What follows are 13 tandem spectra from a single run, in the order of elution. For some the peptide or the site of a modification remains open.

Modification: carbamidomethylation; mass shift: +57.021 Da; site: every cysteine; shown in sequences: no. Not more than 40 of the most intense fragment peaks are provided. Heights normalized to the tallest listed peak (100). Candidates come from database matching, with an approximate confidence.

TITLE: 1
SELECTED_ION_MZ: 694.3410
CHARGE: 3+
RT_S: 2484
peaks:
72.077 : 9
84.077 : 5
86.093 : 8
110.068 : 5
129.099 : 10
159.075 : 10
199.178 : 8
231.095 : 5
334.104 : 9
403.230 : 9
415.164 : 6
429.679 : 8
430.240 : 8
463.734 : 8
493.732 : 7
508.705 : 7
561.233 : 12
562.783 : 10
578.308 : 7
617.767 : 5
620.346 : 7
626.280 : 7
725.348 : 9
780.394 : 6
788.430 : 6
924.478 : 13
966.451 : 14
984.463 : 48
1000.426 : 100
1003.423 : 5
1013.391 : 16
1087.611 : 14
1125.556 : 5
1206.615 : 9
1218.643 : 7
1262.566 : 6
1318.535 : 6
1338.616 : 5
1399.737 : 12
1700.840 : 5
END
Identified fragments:
- a2+, 199.18
- y18++, 984.46
- b11+, 1338.62
Top candidate: ILHHNTDQVELVGGQSAPK + a calcium ion in place of two protons (+37.947 Da) (site open)
Posterior probability: 30%
Also possible: something else (70%)

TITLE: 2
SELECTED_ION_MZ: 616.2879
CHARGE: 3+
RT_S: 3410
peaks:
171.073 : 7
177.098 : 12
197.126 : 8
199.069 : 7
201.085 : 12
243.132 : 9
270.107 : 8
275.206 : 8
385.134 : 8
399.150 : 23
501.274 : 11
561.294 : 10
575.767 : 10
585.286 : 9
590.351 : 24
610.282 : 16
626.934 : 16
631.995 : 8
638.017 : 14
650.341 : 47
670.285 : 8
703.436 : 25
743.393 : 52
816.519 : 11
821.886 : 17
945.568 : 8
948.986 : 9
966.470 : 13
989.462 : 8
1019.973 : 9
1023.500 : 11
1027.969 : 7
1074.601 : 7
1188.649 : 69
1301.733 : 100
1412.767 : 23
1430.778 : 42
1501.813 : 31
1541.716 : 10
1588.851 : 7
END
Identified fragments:
- prec-H2O+++, 610.28
- y7+, 743.39
- y15++, 821.89
- y14+, 1541.72
Top candidate: GFTAQVAEYDPDGDVIK + a sodium ion in place of a proton (+21.982 Da) (site open)
Posterior probability: 40%
Also possible: something else (60%)

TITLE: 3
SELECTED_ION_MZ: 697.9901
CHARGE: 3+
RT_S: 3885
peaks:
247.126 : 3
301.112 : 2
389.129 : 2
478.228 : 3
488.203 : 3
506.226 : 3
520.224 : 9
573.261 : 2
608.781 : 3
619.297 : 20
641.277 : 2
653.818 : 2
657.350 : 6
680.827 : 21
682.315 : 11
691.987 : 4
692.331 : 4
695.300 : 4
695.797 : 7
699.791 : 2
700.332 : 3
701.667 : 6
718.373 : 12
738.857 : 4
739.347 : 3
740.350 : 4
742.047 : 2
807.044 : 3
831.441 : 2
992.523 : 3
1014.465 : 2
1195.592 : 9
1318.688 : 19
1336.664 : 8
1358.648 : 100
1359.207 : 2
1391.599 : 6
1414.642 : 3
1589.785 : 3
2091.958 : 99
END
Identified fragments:
- b3+, 301.11
- y10++, 573.26
- y11++, 608.78
- y12++, 682.32
- prec-H2O+++, 691.99
- y13++, 738.86
- y9+, 1014.47
- y14+, 1589.79
- prec+, 2091.96
Top candidate: N(deam)GQSDLLFAMNTGHGEFPR
Posterior probability: 70%
Also possible: NGQ(deam)SDLLFAMNTGHGEFPR (15%); something else (15%)
From protein: 2-oxoglutarate synthase subunit KorA (CPM_1378, A0A1N5VI61)

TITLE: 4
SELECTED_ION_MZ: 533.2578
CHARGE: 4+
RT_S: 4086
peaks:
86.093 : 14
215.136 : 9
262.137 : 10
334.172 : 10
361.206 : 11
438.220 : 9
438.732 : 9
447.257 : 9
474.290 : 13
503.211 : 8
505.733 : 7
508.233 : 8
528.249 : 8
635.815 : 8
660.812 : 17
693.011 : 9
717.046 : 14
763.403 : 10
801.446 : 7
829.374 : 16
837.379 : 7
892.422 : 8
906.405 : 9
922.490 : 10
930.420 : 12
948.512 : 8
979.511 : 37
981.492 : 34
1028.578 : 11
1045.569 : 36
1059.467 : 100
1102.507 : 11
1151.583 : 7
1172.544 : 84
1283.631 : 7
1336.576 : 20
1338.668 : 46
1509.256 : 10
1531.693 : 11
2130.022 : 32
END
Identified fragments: none made
Top candidate: none found

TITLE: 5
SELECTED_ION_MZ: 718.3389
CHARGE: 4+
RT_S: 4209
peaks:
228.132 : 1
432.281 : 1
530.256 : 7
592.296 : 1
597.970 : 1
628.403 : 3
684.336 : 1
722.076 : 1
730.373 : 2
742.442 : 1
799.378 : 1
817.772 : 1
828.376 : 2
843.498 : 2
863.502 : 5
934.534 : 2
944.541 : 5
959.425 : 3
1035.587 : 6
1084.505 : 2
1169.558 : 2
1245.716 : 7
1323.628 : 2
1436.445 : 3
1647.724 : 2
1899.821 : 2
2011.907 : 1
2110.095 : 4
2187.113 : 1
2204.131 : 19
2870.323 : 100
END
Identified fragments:
- y6+, 530.26
- y8+, 730.37
- b16+, 1647.72
- b19+, 2011.91
- prec+, 2870.32
Top candidate: SGDSTYLGFIPDGSLVHNIETVPGDGGK with a potassium ion in place of a proton (+37.956 Da); the site is not settled
Posterior probability: 40%
Also possible: something else (60%)

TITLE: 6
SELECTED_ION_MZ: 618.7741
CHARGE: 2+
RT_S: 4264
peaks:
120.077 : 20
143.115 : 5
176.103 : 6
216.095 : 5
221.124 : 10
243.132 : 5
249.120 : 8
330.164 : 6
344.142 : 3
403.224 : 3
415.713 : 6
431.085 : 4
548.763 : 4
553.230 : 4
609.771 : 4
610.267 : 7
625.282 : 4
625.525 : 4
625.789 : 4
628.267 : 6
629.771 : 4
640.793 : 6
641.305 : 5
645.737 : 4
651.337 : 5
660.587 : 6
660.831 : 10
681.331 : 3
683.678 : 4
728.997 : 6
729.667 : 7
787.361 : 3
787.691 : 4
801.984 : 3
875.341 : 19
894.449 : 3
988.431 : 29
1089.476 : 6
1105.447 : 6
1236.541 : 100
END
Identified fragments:
- a2+, 221.12
- y2-NH3+, 243.13
- b2+, 249.12
- y3-NH3+, 330.16
- prec-H2O++, 609.77
- prec-NH3++, 610.27
- y7+, 875.34
- y8+, 988.43
- y9+, 1089.48
- b9+, 1105.45
- prec+, 1236.54
Top candidate: FTIDDFESQI and a sodium ion in place of a proton (+21.982 Da), position not fixed by the fragments
Posterior probability: 40%
Also possible: something else (60%)

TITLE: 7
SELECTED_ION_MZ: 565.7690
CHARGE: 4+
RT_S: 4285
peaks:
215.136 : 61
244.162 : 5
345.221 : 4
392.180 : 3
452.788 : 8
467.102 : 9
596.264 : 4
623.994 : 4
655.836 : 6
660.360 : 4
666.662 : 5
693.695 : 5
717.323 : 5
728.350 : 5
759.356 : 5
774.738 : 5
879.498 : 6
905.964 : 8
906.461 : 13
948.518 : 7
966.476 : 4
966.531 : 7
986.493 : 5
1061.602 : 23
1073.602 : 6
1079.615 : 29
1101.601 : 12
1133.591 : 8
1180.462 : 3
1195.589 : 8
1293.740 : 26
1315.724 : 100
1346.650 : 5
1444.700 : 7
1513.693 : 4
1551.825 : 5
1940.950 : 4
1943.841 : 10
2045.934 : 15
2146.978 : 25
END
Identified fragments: none made
Top candidate: no peptide assigned

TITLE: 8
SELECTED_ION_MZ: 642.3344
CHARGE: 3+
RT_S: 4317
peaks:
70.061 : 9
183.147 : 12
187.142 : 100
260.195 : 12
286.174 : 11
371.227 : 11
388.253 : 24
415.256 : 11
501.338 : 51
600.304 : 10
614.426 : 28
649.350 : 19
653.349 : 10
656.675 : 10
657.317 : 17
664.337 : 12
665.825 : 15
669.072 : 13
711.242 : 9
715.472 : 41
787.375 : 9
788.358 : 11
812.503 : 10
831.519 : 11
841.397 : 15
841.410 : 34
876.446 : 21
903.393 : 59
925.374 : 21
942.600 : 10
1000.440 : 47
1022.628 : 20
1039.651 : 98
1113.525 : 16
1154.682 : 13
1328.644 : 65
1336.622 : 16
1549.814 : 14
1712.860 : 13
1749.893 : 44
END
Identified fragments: none made
Top candidate: unidentified

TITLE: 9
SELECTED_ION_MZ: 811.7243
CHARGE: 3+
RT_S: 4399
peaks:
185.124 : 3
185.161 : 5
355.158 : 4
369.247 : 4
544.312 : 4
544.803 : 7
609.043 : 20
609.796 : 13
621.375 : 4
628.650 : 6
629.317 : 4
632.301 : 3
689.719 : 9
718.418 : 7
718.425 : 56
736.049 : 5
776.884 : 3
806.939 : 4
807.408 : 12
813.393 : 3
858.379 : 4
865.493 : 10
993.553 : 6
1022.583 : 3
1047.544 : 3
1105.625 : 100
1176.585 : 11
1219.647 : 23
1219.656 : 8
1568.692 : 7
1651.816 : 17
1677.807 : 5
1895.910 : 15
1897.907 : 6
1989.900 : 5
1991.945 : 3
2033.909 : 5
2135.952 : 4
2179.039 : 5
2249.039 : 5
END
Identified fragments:
- b4+, 369.25
- int PGLIY, 544.31
- y5+, 621.38
- y6+, 718.43
- y7+, 865.49
- y8+, 993.55
- b10+, 1047.54
- y10+, 1219.65
- b14+, 1568.69
- y18+, 2135.95
- y19+, 2249.04
Top candidate: IALALEGSEYEPEQFPGLIYR, carrying a calcium ion in place of two protons (+37.947 Da) at an undetermined site
Posterior probability: 40%
Also possible: something else (60%)

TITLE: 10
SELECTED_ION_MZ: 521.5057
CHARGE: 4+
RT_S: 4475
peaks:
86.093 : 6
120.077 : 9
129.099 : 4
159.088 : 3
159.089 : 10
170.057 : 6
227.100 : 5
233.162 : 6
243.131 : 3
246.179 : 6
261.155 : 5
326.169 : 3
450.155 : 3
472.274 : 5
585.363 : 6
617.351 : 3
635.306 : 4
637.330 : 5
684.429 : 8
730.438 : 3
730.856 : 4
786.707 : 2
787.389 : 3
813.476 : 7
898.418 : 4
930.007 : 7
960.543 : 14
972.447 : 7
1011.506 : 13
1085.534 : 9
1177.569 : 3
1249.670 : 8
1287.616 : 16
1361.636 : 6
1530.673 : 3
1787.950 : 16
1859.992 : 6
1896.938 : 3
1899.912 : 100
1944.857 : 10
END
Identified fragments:
- imm. W, 159.09
- y2+, 246.18
- y4+, 472.27
- y5+, 585.36
- y6+, 684.43
- b8+, 972.45
- b9+, 1085.53
- y16+, 1896.94
Top candidate: WADNLDKEIFEVIPEVK with a calcium ion in place of two protons (+37.947 Da); the site is not settled
Posterior probability: 40%
Also possible: something else (60%)

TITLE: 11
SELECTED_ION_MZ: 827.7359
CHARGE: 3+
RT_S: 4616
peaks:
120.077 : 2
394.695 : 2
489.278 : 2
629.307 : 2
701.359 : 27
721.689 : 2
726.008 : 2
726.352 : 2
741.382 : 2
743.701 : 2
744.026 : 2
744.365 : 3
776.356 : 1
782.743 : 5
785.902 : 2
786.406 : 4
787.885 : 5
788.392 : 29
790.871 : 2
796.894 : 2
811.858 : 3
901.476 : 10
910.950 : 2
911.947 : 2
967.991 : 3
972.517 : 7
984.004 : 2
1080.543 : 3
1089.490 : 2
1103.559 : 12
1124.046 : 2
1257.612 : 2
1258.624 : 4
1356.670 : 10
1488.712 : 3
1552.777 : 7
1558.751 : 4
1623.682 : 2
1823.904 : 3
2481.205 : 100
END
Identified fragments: none made
Top candidate: no reliable match

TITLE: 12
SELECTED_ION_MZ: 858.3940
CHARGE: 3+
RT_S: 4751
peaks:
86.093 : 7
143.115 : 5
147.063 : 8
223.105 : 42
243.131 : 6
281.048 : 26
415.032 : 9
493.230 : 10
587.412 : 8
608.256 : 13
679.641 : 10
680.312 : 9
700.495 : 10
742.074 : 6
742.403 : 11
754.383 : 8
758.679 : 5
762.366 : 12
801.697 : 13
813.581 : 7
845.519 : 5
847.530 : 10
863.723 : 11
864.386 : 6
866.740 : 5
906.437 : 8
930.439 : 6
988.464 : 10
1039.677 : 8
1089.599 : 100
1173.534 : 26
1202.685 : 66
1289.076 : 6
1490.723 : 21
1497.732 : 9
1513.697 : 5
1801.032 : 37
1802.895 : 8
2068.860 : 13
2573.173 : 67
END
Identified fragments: none made
Top candidate: no confident match

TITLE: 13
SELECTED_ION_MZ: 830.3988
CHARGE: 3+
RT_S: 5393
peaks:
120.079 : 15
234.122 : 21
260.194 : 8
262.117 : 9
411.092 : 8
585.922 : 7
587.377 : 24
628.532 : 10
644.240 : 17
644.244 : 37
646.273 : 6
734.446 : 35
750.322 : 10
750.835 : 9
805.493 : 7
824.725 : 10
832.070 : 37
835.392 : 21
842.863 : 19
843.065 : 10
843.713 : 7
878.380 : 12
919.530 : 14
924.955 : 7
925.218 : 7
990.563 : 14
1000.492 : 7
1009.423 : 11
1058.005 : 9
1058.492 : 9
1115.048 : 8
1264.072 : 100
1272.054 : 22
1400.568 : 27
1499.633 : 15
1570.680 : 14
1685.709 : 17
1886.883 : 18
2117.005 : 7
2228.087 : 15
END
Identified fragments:
- imm. F, 120.08
- a2+, 234.12
- y2+, 260.19
- b2+, 262.12
- y5+, 587.38
- y6+, 734.45
- y7+, 805.49
- prec-NH3+++, 824.73
- y8+, 919.53
- y9+, 990.56
- y19++, 1000.49
- y20++, 1058.01
- b13+, 1400.57
- b14+, 1499.63
- b15+, 1570.68
- y18+, 1886.88
- y21+, 2228.09
Top candidate: NFLDLGGTDNSDIVANAFDLVLK with a calcium ion in place of two protons (+37.947 Da); the site is not settled
Posterior probability: 90%
From protein: Succinate--CoA ligase [ADP-forming] subunit beta (sucC, A0A1N5VES4)

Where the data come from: Organism: Cuniculiplasma divulgatum. Sample conditions: strain: S5 (JCM 30642T); material: cells; medium: modified DSMZ medium 88. Digestion of the proteins employed trypsin.